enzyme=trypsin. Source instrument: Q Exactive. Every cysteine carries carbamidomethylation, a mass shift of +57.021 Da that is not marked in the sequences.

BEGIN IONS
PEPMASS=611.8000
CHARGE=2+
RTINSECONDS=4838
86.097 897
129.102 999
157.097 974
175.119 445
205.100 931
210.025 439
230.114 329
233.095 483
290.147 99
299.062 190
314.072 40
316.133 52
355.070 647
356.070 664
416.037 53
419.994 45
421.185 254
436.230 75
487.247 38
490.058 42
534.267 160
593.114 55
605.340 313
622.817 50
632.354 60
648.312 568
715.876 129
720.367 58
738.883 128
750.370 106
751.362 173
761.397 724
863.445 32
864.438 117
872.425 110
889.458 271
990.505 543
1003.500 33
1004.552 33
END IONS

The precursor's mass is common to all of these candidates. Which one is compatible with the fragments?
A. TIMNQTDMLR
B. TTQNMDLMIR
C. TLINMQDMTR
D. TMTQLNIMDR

D (TMTQLNIMDR).

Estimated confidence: high, 99%
Fragment ions: Imm-L/I 86.10; y1 175.12; a2 205.10; internal TQ 230.11; b2 233.10; y2 290.15; b3-H2O 316.13; y3 421.19; y7-H2O²⁺ 436.23; y8-NH3²⁺ 487.25; y4 534.27; y5 648.31; y6 761.40; y7-NH3 872.43; y7 889.46; y8 990.51